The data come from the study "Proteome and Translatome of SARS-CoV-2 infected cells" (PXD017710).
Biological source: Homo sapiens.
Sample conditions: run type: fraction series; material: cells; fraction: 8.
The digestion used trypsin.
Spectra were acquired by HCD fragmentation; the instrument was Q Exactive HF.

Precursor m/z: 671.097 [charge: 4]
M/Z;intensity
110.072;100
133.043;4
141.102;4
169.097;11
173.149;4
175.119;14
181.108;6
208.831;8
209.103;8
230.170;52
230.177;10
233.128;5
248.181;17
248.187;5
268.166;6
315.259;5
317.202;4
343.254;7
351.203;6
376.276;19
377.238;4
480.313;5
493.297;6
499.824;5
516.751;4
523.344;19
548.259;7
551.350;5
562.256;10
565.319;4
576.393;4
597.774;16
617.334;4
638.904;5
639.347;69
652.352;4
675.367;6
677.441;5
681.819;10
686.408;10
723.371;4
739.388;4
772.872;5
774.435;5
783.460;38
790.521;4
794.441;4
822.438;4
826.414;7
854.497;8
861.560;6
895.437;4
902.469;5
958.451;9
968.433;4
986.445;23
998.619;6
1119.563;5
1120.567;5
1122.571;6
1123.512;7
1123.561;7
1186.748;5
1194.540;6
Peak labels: y1 376.276, y2 523.344, y3 686.408, y4 783.460, y5 854.497, b1 377.238, b3 565.319, b4 652.352, b5 739.388, b6 826.414, b7 986.445, b8 1123.512, b8++ 562.256, b9 1194.540, b9++ 597.774, b11++ 681.819, b7-H2O 968.433, b13-H2O++ 772.872, a7 958.451, internal AP-CO 141.102, internal AP 169.097, internal HA-CO 181.108, internal HA 209.103, internal PAV 268.166, H immonium 110.072, C(cam) immonium 133.043, cleaved tag 230.170
Proposed sequence: [TMT6plex]-FSTSSSC[Carbamidomethyl]HAPAVTQHAPYFK[TMT6plex]
Certainty: 0.99
Modifications: a TMT 6/10/11-plex tag on the N-terminus, carbamidomethylation on C7 and a TMT 6/10/11-plex tag on K20 | Monoisotopic mass: 2680.3474 Da | Share of listed intensity explained: 59% | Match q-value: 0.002 | Protein: Thioredoxin-dependent peroxide reductase, mitochondrial (PRDX3, P30048) | Taxon: Homo sapiens | Termini: one end was not made by the enzyme